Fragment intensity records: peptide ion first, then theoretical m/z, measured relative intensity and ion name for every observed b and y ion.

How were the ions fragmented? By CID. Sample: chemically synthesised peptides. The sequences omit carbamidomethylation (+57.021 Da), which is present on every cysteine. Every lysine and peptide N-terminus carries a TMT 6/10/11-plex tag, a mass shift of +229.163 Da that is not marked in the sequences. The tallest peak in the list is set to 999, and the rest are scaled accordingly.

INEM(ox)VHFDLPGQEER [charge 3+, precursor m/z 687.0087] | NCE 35
304.1616 125 y2+
472.2276 75 y8++
485.2549 450 b6++
545.7618 50 y9++
558.7891 125 b7++
586.3398 75 b3+
614.2913 250 y10++
616.3026 999 b8++
618.2842 75 y5+
663.8255 50 y11++
672.8446 475 b9++
715.3369 849 y6+
721.3710 25 b10++
733.3752 100 b4+
737.3432 25 y12++
813.9110 50 b12++
828.4210 325 y7+
832.4436 300 b5+
878.4323 100 b13++
942.9536 50 b14++
943.4479 450 y8+
969.5025 25 b6+
1090.5164 325 y9+
1227.5753 25 y10+
1344.6819 50 b9+

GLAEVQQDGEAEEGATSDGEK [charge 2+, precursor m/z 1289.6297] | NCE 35
376.2757 40 y1+
400.2757 30 b2+
471.3128 100 b3+
505.3183 20 y2+
562.3398 549 y3+
600.3555 280 b4+
677.3668 30 y4+
699.4238 170 b5+
764.3987 80 y5+
827.4824 170 b6+
865.4465 70 y6+
936.4836 50 y7+
955.5410 120 b7+
993.5050 240 y8+
1054.4769 40 y18++
1070.5680 999 b8+
1122.5476 140 y9+
1127.5895 60 b9+
1251.5902 80 y10+
1256.6320 190 b10+
1322.6273 170 y11+
1327.6691 60 b11+
1451.6699 20 y12+
1456.7117 90 b12+
1508.6914 689 y13+
1585.7543 200 b13+
1623.7183 120 y14+
1642.7758 30 b14+
1713.8129 70 b15+
1751.7769 40 y15+
1814.8606 30 b16+
1879.8354 30 y16+
1978.9039 40 y17+

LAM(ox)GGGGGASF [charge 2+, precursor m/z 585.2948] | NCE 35
253.1183 458 y2+
324.1554 21 y3+
343.2543 62 b1+
381.1768 42 y4+
414.2914 104 b2+
438.1983 62 y5+
495.2198 62 y6+
552.2413 62 y7+
561.3268 125 b3+
609.2627 104 y8+
618.3483 21 b4+
675.3697 83 b5+
732.3912 83 b6+
756.2981 104 y9+
789.4127 125 b7+
827.3352 62 y10+
846.4341 146 b8+
917.4712 999 b9+
1004.5032 104 b10+